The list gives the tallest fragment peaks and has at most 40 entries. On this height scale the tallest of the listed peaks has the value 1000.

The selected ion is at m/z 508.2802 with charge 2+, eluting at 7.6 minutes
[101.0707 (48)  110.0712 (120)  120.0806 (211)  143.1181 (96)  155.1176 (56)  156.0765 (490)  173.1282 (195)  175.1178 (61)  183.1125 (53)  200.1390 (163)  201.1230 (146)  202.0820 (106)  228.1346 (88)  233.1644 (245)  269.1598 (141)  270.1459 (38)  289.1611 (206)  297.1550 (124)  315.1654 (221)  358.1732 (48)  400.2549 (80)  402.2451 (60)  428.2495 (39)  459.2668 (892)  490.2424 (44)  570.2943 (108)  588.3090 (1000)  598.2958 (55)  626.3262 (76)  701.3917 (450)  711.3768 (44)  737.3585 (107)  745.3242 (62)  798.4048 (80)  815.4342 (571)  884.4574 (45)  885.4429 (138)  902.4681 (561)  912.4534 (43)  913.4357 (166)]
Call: LSNLEGLGGR (confidence 99%)
Mods: none | Backbone bonds with an ion: 8 of 9 | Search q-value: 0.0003
Marked peaks: 173.1282 a2 | 175.1178 y1 | 183.1125 b2-H2O | 200.1390 NL-CO internal | 201.1230 b2 | 202.0820 SN internal | 228.1346 NL internal | 289.1611 y3 | 297.1550 b3-H2O | 315.1654 b3 | 400.2549 a4 | 402.2451 y4 | 428.2495 b4 | 459.2668 y5 | 570.2943 y6-H2O | 588.3090 y6 | 701.3917 y7 | 798.4048 y8-NH3 | 815.4342 y8 | 884.4574 y9-H2O | 885.4429 y9-NH3 | 902.4681 y9

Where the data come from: For digestion, trypsin was used. The mass spectrometer used for acquisition was Orbitrap Fusion Lumos.